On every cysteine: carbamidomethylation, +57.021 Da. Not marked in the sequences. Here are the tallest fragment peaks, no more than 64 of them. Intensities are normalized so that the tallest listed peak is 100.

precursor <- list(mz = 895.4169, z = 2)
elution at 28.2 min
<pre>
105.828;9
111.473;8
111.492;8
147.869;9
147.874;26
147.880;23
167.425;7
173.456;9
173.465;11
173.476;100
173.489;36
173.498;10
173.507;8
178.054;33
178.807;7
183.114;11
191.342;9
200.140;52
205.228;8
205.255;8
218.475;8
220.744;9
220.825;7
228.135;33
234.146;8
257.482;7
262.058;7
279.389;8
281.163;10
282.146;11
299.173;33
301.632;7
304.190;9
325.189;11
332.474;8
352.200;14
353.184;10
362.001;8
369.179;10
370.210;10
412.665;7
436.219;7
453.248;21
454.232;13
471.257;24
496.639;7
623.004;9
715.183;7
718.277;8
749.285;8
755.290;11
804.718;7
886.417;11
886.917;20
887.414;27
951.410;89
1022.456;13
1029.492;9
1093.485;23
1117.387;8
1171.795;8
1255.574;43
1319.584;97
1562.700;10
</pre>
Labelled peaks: a2 200.140 | b2 228.135 | y2 234.146 | b3-H2O 281.163 | b3-NH3 282.146 | b3 299.173 | b4-H2O 352.200 | b4-NH3 353.184 | internal PEAA 369.179 | b4 370.210 | b5-H2O 453.248 | b5-NH3 454.232 | b5 471.257 | y7 755.290 | p-H2O²⁺ 886.417 | p-H2O²⁺ 13C 886.917 | y9-CH4SO 887.414 | y9 951.410 | y10 1022.456 | y11-CH4SO 1029.492 | y11 1093.485 | y13 1319.584 | y16 1562.700
ID: QVAATPEAAPVSDM(ox)GDSK
Estimated confidence: 99%
Explained intensity: 50% | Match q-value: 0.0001 | Taxon: Nitratidesulfovibrio vulgaris | Order taken from the database: Q1-V2, P6-E7, P10-V11, S12-D16, S17-K18

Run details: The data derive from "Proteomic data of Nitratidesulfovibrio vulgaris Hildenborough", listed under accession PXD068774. Biological source: Nitratidesulfovibrio vulgaris str. Hildenborough. Conditions of this sample: strain: Hildenborough DSM 644; material: whole cell pellet; treatment: no sulfamethoxazole; dose: 0 µM; medium: hydrogen, acetate, sulfate; time: day 31, late stationary phase; extract: tryptic digest of crude extract. Peptides were generated by digestion with trypsin. Acquisition: HCD on Orbitrap Fusion.